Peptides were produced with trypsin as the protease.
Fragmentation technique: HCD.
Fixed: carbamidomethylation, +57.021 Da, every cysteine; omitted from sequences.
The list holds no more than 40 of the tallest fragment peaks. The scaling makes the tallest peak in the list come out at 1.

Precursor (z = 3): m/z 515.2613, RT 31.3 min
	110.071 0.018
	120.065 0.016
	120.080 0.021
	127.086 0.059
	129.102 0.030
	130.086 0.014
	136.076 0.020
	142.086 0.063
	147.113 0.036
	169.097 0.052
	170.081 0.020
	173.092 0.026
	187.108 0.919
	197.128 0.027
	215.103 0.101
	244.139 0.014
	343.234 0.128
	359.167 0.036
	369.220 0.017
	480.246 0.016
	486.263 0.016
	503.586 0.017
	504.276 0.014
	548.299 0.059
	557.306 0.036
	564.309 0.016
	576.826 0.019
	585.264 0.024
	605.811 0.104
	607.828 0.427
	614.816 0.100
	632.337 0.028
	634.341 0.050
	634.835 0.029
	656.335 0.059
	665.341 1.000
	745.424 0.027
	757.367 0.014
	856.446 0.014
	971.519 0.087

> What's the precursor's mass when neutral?
That works out to 1542.762 Da: (m/z − 1.00728) × 3.

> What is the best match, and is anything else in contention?
1) DVDSRPEIQRLDT	99%

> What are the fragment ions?
| m/z | ion |
|---|---|
| 120.065 | y1 |
| 504.276 | y4 |
| 632.337 | y5 |
| 745.424 | y6 |
| 971.519 | y8 |
| 486.263 | y8++ |
| 564.309 | y9++ |
| 607.828 | y10++ |
| 665.341 | y11++ |
| 215.103 | b2 |
| 856.446 | y7-H2O |
| 656.335 | y11-H2O++ |
| 187.108 | a2 |
| 244.139 | internal-SR |
| 359.167 | internal-DSR |